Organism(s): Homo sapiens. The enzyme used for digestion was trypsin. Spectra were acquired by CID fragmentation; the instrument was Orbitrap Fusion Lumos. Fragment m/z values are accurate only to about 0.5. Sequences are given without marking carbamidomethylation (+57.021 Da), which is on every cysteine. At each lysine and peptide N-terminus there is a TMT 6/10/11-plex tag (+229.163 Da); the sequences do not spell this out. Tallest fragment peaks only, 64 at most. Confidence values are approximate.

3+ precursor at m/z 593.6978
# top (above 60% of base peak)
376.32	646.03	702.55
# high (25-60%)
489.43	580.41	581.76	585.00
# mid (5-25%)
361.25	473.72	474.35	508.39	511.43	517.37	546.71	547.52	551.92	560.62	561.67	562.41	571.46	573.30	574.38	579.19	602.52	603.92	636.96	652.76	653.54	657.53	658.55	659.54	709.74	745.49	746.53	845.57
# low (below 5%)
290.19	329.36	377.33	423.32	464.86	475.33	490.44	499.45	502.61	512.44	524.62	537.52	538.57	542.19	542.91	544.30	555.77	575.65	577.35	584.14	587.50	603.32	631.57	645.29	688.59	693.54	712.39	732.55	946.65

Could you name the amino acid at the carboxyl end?
Lysine, i.e. K.

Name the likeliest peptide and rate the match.
GANIFLTSSGLIK (prob. 0.99)

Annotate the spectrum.
702.55: b12++ | 646.03: b11++ | 376.32: y1 | 580.41: b10-H2O++ | 489.43: y2 | 551.92: b9-H2O++ | 508.39: b8-H2O++ | 659.54: y4 | 473.72: b7++ | 602.52: y3 | 845.57: b6 | 517.37: b8++ | 732.55: b5 | 423.32: b6++ | 490.44: y2 iso1 | 377.33: y1 iso1 | 946.65: b7

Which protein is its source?
Mitogen-activated protein kinase kinase kinase 4 (MAP3K4, Q9Y6R4), residues 1466 to 1478.